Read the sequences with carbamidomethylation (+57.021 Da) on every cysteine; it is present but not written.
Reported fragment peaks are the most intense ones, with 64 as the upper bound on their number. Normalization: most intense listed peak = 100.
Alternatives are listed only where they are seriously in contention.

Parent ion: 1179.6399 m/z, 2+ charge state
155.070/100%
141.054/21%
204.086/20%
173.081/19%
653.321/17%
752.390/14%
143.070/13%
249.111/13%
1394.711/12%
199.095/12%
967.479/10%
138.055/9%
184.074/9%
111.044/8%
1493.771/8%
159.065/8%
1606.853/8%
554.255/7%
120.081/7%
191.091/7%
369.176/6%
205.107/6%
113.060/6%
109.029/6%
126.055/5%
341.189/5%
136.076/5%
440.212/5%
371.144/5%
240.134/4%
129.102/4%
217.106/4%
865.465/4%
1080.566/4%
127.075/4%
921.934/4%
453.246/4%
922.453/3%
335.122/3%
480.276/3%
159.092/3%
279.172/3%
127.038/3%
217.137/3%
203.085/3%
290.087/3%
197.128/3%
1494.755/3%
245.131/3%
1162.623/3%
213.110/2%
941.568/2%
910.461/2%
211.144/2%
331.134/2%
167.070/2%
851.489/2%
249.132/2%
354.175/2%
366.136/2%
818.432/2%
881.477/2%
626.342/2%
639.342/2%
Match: [+42.0106]-ASPAAGGVVIVGSGLIGRSWAMLF
ID confidence: 90%
Modified residues: acetylation on the N-terminus
Monoisotopic mass: 2357.2566 Da
Error: +3.7 ppm
Explained intensity: 26%
Bonds covered: 11 of 23
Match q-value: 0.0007
Source protein: Lambda-crystallin homolog (Cryl1, Q99KP3)
Location: 2-25
Protein's organism: Mus musculus
Peak annotations:
155.070/100% ?
141.054/21% ?
204.086/20% ?
173.081/19% ?
653.321/17% b8
752.390/14% b9
143.070/13% ?
249.111/13% ?
1394.711/12% y13
199.095/12% ?
967.479/10% y8
138.055/9% ?
184.074/9% ?
111.044/8% ?
1493.771/8% y14
159.065/8% ?
1606.853/8% y15
554.255/7% b7
120.081/7% imm F
191.091/7% ?
369.176/6% b4
205.107/6% ?
113.060/6% ?
109.029/6% ?
126.055/5% ?
341.189/5% ?
136.076/5% ?
440.212/5% b5
371.144/5% ?
240.134/4% int. PAA
129.102/4% ?
217.106/4% ?
865.465/4% b10
1080.566/4% y9
127.075/4% ?
921.934/4% ?
453.246/4% int. PAAGGV
922.453/3% ?
335.122/3% ?
480.276/3% ?
159.092/3% imm W
279.172/3% y2
127.038/3% ?
217.137/3% ?
203.085/3% ?
290.087/3% ?
197.128/3% ?
1494.755/3% ?
245.131/3% ?
1162.623/3% ?
213.110/2% ?
941.568/2% ?
910.461/2% y7
211.144/2% ?
331.134/2% ?
167.070/2% ?
851.489/2% ?
249.132/2% ?
354.175/2% int. PAAGG
366.136/2% ?
818.432/2% ?
881.477/2% ?
626.342/2% ?
639.342/2% ?

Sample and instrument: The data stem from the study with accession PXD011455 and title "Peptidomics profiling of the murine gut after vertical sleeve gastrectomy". In terms of species, the sample is from Mus musculus. Sample details: extract: 80% acetonitrile supernatant, HLB solid phase extraction, reduced and alkylated peptides. No protease step here; the peptides were measured undigested. Instrument = Q Exactive.